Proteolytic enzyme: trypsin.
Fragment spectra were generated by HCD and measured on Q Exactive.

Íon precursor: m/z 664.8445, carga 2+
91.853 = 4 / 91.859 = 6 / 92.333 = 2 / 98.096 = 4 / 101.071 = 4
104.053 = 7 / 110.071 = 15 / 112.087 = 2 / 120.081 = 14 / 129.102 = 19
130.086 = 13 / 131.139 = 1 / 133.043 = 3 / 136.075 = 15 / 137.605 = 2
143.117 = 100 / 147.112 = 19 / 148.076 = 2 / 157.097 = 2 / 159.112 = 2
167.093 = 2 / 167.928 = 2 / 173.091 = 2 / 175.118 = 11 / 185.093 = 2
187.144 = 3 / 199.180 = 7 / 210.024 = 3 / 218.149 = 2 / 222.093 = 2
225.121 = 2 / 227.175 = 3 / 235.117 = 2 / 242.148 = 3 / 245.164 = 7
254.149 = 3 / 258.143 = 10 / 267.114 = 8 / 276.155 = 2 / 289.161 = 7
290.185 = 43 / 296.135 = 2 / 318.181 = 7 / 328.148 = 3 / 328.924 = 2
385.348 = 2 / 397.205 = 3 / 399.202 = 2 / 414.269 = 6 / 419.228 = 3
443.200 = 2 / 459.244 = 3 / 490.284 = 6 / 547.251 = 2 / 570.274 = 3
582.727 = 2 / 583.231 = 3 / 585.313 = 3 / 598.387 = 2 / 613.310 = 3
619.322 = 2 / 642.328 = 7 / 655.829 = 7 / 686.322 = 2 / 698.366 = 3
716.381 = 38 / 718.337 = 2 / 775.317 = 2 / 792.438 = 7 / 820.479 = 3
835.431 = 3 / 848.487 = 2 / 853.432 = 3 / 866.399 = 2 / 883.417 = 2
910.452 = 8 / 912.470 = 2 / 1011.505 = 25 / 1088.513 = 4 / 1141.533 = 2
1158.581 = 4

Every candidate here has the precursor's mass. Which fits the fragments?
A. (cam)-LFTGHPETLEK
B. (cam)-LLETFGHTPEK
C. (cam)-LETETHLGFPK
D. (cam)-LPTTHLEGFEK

Candidate A, (cam)-LFTGHPETLEK.

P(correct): 90%
Peak annotations:
147.112 y1
276.155 y2
490.284 y4
619.322 y5
716.381 y6
853.432 y7
910.452 y8
1011.505 y9
1158.581 y10
318.181 b2
419.228 b3
613.310 b5
129.102 y1-H2O
130.086 y1-NH3
258.143 y2-H2O
698.366 y6-H2O
835.431 y7-H2O
1141.533 y10-NH3
143.117 a1
290.185 a2
585.313 a5
655.829 parent-H2O(2+)
235.117 internal HP
296.135 internal TGH
328.148 internal PET
443.200 internal FTGH
570.274 internal PETLE
110.071 imm. H
120.081 imm. F